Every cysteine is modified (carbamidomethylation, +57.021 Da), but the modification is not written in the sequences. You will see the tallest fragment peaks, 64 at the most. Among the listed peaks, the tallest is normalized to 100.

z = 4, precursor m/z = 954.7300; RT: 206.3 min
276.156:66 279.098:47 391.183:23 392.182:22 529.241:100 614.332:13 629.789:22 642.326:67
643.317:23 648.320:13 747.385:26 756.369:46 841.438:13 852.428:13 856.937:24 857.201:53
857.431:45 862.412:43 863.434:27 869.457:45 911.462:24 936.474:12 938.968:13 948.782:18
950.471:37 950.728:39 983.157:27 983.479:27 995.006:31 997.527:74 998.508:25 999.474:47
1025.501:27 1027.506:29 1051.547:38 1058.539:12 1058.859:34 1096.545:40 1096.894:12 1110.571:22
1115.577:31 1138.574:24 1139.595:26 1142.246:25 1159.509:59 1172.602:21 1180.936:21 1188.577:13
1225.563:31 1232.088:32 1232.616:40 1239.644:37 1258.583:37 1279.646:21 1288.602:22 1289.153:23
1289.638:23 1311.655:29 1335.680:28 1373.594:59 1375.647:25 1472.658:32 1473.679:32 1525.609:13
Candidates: {"DYIHINIGALELSANHNILQIVDVCHDVEKDEK selected as M+1": 0.70, "DYIHINIGALELSANHNILQ(deam)IVDVCHDVEKDEK": 0.10, "DYIHINIGALELSANHN(deam)ILQIVDVCHDVEKDEK": 0.05}
Taxon: Homo sapiens | Measured neutral mass: 3814.891 Da (M+1 peak)
Peak annotations (best match): b4 (529.241); b9 (997.527); b5 (642.326); y2 (276.156); y9 (1159.509); y11 (1373.594); b2 (279.098); y8 (999.474); b6 (756.369); b7 (869.457); y7 (862.412); b19 2+ (1051.547); b11 (1239.644); y10 (1258.583); y21 2+ (1232.088); y12 (1472.658); b18 2+ (995.006); b20 2+ (1115.577); y17 2+ (1027.506); b12-NH3 (1335.680); y6 (747.385); b30 3+ (1142.246); y3 (391.183); y10 2+ (629.789); b3 (392.182); y22-H2O 2+ (1279.646); b7-NH3 (852.428); y20 2+ (1188.577); y5 (648.320); a5 (614.332); y28 3+ (1058.539)

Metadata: The analysed material came from Homo sapiens. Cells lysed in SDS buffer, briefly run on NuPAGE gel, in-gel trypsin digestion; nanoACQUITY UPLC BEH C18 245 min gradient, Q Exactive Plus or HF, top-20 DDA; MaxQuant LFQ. Sample details: strain: OVISE; material: cultured cells; genotype: ARID1A mutant with tet-inducible wild-type ARID1A; treatment: doxycycline (ARID1A induction); dose: 1 µg/ml; time: 96 h; medium: RPMI 1640 with 10% fetal calf serum. enzyme=trypsin. Peptide fragmentation: HCD.